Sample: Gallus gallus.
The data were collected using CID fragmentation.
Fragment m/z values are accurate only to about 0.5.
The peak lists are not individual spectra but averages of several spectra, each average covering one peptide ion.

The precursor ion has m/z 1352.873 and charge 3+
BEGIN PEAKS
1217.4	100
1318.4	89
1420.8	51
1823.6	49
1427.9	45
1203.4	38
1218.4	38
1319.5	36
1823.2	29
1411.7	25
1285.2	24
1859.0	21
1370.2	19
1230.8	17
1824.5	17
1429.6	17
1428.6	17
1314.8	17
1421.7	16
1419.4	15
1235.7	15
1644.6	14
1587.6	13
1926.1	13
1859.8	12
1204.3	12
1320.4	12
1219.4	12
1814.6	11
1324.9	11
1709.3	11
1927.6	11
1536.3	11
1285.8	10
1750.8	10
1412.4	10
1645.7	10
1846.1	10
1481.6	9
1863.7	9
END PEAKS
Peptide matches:
1. VQIAPMEGC(cam)GC(cam)PEGTYLNDEEEC(cam)VTPDDC(cam)PC(cam)YYK (prob. 0.90)
PTMs: carbamidomethylation on C9, carbamidomethylation on C11, carbamidomethylation on C23, carbamidomethylation on C29 and carbamidomethylation on C31 | Elemental formula: C168H250N42O63S6 | Share of listed intensity explained: 71% | Bond coverage: 12 of 33 | Source protein: Mucin-5B (MUC5B, Q98UI9) | Location: 695-728 | Protein's organism: Gallus gallus
Interpreted peaks: {"1217.4": "y9", "1318.4": "y10", "1235.7": "y19++", "1314.8": "y21++", "1427.9": "y23++", "1536.3": "y25++", "1644.6": "y27++", "1709.3": "y28++", "1823.6": "y30++", "1859.0": "y31++", "1203.4": "b11", "1429.6": "b13", "1587.6": "b15", "1750.8": "b16", "1863.7": "b17", "1420.8": "b25++", "1411.7": "b25-H2O++", "1370.2": "b24++ or y22-H2O++", "1204.3": "b11 iso1", "1218.4": "y9 iso1", "1319.5": "y10 iso1"}